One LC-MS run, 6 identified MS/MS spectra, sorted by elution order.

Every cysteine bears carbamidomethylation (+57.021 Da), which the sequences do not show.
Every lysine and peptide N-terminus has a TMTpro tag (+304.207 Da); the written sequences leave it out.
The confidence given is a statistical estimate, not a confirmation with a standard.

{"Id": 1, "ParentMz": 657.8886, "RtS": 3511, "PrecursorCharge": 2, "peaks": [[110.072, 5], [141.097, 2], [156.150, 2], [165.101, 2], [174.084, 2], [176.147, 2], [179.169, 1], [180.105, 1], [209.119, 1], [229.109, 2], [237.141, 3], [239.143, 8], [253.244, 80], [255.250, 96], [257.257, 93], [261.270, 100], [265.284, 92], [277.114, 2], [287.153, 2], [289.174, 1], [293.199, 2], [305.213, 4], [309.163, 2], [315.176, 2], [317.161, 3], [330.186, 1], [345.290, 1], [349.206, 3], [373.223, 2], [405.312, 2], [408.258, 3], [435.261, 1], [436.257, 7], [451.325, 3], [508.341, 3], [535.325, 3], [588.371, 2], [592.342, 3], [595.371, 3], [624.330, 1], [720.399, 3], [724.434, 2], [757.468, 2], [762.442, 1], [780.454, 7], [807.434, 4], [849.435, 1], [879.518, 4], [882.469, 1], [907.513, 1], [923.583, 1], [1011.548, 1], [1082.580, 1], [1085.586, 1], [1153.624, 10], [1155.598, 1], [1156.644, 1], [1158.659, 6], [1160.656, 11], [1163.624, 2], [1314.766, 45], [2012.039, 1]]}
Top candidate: MVGQSGK [high, 90%]
Peak annotations: 305.21 -> tag ion; 408.26 -> a1+; 436.26 -> b1+; 451.33 -> y1+; 508.34 -> y2+; 535.33 -> b2+; 592.34 -> b3+; 595.37 -> y3+; 720.40 -> b4+; 762.44 -> y5-H2O+; 780.45 -> y5+; 807.43 -> b5+; 879.52 -> y6+; 1314.77 -> precursor+

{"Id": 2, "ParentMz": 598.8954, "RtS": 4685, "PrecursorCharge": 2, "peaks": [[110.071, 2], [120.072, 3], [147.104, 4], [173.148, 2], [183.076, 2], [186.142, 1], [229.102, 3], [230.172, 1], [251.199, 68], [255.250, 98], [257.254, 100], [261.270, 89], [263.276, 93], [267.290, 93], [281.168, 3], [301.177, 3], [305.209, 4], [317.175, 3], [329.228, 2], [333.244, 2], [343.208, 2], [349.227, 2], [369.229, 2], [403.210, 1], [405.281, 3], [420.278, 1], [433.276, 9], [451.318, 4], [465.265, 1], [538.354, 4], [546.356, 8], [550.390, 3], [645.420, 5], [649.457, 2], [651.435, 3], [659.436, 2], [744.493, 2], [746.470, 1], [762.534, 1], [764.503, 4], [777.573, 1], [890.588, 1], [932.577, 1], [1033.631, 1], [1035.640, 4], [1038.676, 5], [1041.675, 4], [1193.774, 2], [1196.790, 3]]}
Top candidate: QLLHILR [high, 90%]
Peak annotations: 110.07 -> immonium H; 405.28 -> a1+; 433.28 -> b1+; 538.35 -> y4+; 546.36 -> b2+; 651.44 -> y5+; 659.44 -> b3+; 764.50 -> y6+; 1196.79 -> precursor+

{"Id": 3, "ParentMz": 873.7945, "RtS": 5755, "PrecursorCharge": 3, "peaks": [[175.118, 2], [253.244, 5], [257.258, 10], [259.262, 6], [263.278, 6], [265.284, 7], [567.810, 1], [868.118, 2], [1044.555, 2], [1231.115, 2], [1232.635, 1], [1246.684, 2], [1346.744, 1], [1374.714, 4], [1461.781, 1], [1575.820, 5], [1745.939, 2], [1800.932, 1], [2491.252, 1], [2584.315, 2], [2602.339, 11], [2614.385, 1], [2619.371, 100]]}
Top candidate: IRENMANLQSNPQQQQLFR [high, 90%]
Peak annotations: 175.12 -> y1+; 868.12 -> precursor-NH3+++; 1044.56 -> y8+; 1246.68 -> b8+; 1461.78 -> b10+; 1575.82 -> b11+; 1800.93 -> b13+; 2619.37 -> precursor+

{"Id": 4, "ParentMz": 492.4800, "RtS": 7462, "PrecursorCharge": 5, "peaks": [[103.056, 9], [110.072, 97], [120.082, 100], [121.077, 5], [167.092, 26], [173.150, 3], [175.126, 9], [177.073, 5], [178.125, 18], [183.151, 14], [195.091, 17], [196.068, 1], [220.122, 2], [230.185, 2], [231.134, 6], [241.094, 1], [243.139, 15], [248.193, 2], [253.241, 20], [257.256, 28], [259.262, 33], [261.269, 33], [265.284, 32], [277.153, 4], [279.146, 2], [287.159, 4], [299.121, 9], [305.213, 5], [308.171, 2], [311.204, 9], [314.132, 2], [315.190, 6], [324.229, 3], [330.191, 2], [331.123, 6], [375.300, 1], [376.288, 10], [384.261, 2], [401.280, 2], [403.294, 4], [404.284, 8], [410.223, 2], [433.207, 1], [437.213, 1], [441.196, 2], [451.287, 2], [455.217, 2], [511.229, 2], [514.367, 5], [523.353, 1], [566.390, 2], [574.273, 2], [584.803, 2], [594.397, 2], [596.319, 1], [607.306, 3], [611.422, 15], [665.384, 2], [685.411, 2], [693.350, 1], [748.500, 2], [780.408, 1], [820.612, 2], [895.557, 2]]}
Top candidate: VFNDPIHGHIEFHPLLIR [high, 90%]
Peak annotations: 110.07 -> immonium H; 120.08 -> immonium F; 305.21 -> tag ion; 308.17 -> int(IHG); 376.29 -> a1+; 384.26 -> y3-NH3+; 401.28 -> y3+; 404.28 -> b1+; 437.21 -> int(GHIE); 511.23 -> int(EFHP); 514.37 -> y4+; 523.35 -> a2+; 594.40 -> y5-NH3+; 611.42 -> y5+; 665.38 -> b3+; 780.41 -> b4+; 895.56 -> y7+

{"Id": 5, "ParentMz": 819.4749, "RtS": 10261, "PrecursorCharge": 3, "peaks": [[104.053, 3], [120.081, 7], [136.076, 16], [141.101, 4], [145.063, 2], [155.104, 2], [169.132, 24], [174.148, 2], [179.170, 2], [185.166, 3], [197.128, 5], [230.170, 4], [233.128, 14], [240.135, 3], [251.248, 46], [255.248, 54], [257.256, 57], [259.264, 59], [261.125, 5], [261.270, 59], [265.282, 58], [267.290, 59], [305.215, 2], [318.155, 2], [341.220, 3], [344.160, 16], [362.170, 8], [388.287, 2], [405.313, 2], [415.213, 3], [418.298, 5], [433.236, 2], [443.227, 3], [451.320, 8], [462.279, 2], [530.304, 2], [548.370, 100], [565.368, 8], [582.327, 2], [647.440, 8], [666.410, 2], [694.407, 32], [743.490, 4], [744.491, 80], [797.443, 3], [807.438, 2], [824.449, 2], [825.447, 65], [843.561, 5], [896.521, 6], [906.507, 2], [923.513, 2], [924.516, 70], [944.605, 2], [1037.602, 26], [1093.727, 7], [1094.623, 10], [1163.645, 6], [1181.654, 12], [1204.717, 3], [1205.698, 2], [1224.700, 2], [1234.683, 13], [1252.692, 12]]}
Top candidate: LFEMVLGSAPYTVPVPK [very high, 99%]
Peak annotations: 104.05 -> immonium M; 120.08 -> immonium F; 136.08 -> immonium Y; 169.13 -> int(VP-CO); 197.13 -> int(VP); 233.13 -> int(PY-CO); 261.13 -> int(PY); 305.22 -> tag ion; 344.16 -> int(PYT-H2O); 362.17 -> int(PYT); 418.30 -> b1+; 451.32 -> y1+; 548.37 -> y2+; 565.37 -> b2+; 647.44 -> y3+; 666.41 -> a3+; 694.41 -> b3+; 744.49 -> y4+; 807.44 -> b4-H2O+; 825.45 -> b4+; 843.56 -> y5+; 896.52 -> a5+; 906.51 -> b5-H2O+; 924.52 -> b5+; 944.61 -> y6+; 1037.60 -> b6+; 1094.62 -> b7+; 1163.65 -> b8-H2O+; 1181.65 -> b8+; 1204.72 -> y8+; 1224.70 -> a9+; 1234.68 -> b9-H2O+; 1252.69 -> b9+

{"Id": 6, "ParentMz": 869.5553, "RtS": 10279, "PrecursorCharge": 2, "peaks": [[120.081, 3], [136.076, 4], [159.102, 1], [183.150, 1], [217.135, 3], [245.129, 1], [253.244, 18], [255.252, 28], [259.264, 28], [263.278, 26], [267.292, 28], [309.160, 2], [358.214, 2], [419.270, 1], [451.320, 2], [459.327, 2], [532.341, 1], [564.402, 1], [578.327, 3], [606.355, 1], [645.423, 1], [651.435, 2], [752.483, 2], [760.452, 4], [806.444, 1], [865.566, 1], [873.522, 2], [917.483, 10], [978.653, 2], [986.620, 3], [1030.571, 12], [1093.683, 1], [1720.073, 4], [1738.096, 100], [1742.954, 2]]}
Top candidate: NILDIITSLK [high, 90%]
Peak annotations: 451.32 -> y1+; 532.34 -> b2+; 564.40 -> y2+; 645.42 -> b3+; 651.44 -> y3+; 752.48 -> y4+; 760.45 -> b4+; 865.57 -> y5+; 978.65 -> y6+; 986.62 -> b6+; 1093.68 -> y7+; 1738.10 -> precursor+

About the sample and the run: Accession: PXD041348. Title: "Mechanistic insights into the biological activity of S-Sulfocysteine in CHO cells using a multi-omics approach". In terms of species, the sample is from Cricetulus griseus. Recorded for this sample: run type: fraction series; strain: CHO-K1 GS; material: cells; extract: tryptic peptides, high pH reversed-phase fraction; fraction: fraction 4. Digestion: trypsin. The spectra were recorded on timsTOF Pro.